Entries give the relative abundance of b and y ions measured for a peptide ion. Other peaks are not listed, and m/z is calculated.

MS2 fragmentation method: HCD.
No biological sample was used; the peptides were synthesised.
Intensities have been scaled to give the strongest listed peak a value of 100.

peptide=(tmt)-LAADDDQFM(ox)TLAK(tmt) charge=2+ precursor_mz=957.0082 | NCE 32
343.254 53 b1
376.276 64 y1
414.291 45 b2
447.313 43 y2
485.328 44 b3
560.397 23 y3
600.355 100 b4
661.445 19 y4
715.382 35 b5
808.480 6 y5
830.409 43 b6
955.548 3 y6
958.468 13 b7
1083.607 10 y7
1105.536 9 b8
1198.634 6 y8
1252.572 2 b9
1313.661 13 y9
1428.688 6 y10
1466.703 2 b11
1499.725 3 y11
1570.762 2 y12

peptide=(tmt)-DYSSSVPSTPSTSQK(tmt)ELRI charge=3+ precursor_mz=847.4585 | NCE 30
288.203 8 y2
345.197 19 b1
401.287 22 y3
508.260 9 b2
508.327 2 y6^2+
551.843 2 y7^2+
595.292 11 b3
602.367 3 y8^2+
682.325 9 b4
694.409 46 y10^2+
744.933 7 y11^2+
769.357 41 b5
788.449 3 y12^2+
836.975 100 y13^2+
868.425 76 b6
886.509 7 y14^2+
887.588 2 y5
930.025 8 y15^2+
973.541 5 y16^2+
1006.023 4 b15^2+
1017.057 11 y17^2+
1052.510 5 b8
1070.544 21 b16^2+
1098.589 13 y18^2+
1153.557 10 b9
1203.726 3 y8
1290.758 4 y9
1387.811 24 y10
1672.943 14 y13

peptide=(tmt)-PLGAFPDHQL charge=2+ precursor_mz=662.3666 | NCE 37
132.102 4 y1
260.160 10 y2
327.223 2 b1
397.219 16 y3
440.307 19 b2
497.328 26 b3
512.246 2 y4
532.790 36 b8^2+
568.366 86 b4
596.819 19 b9^2+
609.299 12 y5
715.434 97 b5
756.367 3 y6
812.487 1 b6
927.514 100 b7
1064.573 9 b8

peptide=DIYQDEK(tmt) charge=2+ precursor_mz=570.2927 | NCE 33
229.118 26 b2
374.706 7 y4^2+
376.276 35 y1
392.182 5 b3
456.237 11 y5^2+
505.318 38 y2
620.345 100 y3
748.404 31 y4
911.467 16 y5

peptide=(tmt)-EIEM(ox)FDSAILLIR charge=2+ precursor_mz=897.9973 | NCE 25
175.119 76 y1
288.203 11 y2
359.213 100 b1
401.287 12 y3
472.297 50 b2
514.371 10 y4
601.339 58 b3
627.455 5 y5
698.492 5 y6
748.375 9 b4
785.524 89 y7
895.443 4 b5
900.551 11 y8

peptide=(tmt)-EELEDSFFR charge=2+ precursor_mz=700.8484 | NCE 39
175.119 33 y1
322.187 4 y2
359.213 100 b1
469.256 3 y3
488.255 19 b2
556.288 59 y4
601.339 12 b3
671.315 9 y5
730.382 11 b4
800.357 3 y6
845.409 33 b5
913.441 6 y7
932.441 15 b6
1042.484 5 y8
1079.509 5 b7
1226.578 3 b8

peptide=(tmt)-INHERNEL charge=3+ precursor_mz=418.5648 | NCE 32
132.102 29 y1
297.682 28 b3^2+
343.254 25 b1
362.203 8 b4^2+
399.199 26 y6^2+
440.254 12 b5^2+
457.297 100 b2
497.275 24 b6^2+
531.289 37 y4
561.796 35 b7^2+
594.356 9 b3
660.331 59 y5